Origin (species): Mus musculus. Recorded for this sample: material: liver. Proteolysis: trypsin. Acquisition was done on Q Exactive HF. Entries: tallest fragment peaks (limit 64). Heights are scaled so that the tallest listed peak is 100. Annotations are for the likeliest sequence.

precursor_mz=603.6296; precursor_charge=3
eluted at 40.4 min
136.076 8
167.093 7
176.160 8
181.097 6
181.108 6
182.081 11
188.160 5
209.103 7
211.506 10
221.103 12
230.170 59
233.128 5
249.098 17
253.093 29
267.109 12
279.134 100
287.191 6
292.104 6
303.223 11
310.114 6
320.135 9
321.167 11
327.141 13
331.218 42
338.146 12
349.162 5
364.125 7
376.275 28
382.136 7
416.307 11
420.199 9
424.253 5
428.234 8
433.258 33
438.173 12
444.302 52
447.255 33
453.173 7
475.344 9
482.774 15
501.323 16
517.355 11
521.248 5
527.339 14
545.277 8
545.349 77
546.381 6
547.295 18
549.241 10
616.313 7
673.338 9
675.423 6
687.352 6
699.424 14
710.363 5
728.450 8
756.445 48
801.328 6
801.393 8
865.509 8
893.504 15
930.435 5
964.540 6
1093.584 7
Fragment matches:
m/z 279.134: y2
m/z 545.349: b3
m/z 230.170: tag ion
m/z 444.302: b2
m/z 756.445: b6
m/z 331.218: b1
m/z 447.255: b7++
m/z 253.093: int HD
m/z 547.295: b9++
m/z 249.098: int EH-H2O
m/z 893.504: b7
m/z 482.774: b8++
m/z 527.339: b3-H2O
m/z 699.424: b5
m/z 338.146: int HAE
m/z 267.109: int EH
m/z 438.173: int HDGQ
m/z 416.307: a2
m/z 303.223: a1
m/z 517.355: a3
m/z 182.081: y1
m/z 549.241: int PGGHAE
m/z 673.338: b11++
m/z 320.135: int HAE-H2O
m/z 420.199: int PGGHA
m/z 728.450: a6
m/z 865.509: a7
m/z 136.076: immonium Y
m/z 453.173: int AEHD
m/z 1093.584: b9
m/z 382.136: int EHD
m/z 209.103: int HA
m/z 364.125: int EHD-H2O
m/z 964.540: b8
m/z 310.114: int HDG
m/z 181.108: int HA-CO
m/z 349.162: int PGGH
Best match: (tmt)-TLTPGGHAEHDGQPY (0.99)
Precursor mass error: -1.2 ppm
From protein: Cysteine-rich protein 2 (Crip2, Q9DCT8)
Taxon: Mus musculus
Observed mass: 1807.867 Da
Stretches of unproven order: P4-G5, H10-D11, G12-Q13